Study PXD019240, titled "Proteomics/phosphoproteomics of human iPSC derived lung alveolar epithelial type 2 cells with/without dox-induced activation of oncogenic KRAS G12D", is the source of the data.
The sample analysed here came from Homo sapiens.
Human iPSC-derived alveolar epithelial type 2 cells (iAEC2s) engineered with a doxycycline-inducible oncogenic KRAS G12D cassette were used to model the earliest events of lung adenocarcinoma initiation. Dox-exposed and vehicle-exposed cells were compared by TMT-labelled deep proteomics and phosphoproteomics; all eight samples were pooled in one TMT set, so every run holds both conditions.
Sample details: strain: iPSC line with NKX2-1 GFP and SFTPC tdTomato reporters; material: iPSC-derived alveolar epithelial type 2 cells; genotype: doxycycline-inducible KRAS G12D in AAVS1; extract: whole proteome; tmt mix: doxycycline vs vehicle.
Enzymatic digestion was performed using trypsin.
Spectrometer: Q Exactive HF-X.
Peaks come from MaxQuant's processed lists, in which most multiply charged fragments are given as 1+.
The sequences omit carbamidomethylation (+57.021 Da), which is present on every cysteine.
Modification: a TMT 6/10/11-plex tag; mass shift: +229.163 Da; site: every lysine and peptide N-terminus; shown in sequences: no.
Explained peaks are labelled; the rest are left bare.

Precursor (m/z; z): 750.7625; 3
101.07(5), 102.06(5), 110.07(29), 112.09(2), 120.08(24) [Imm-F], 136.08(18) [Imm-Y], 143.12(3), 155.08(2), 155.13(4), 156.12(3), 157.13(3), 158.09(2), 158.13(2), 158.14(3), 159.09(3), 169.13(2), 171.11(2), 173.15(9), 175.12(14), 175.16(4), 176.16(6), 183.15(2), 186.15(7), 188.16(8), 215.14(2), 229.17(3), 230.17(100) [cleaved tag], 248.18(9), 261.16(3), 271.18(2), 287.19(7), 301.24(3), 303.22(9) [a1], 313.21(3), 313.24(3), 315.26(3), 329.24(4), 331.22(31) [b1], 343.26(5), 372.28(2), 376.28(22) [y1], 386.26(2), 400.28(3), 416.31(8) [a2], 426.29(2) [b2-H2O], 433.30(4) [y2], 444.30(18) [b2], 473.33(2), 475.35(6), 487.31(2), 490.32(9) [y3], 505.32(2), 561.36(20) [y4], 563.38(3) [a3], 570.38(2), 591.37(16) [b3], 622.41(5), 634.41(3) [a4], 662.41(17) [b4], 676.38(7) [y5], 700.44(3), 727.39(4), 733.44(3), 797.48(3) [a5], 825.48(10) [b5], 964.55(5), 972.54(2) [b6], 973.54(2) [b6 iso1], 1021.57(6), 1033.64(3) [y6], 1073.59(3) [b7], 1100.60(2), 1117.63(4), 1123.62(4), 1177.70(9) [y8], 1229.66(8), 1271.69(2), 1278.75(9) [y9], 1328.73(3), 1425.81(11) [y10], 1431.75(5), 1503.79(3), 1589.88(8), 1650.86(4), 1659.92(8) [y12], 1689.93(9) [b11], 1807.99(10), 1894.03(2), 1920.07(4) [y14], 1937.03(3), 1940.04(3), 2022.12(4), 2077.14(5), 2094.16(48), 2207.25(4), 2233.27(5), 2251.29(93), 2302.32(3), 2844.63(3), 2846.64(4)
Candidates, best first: {"TIFAYFTGSKDAGGK": "99%"}
PTMs: only the fixed ones | Monoisotopic mass: 2249.2665 Da | Precursor mass error: -0.3 ppm | Matched intensity: 46% | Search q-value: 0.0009 | From protein: Thioredoxin domain-containing protein 17 (TXNDC17, Q9BRA2) | Residues: 26-40 | Protein's organism: Homo sapiens | Order taken from the database: G8-S9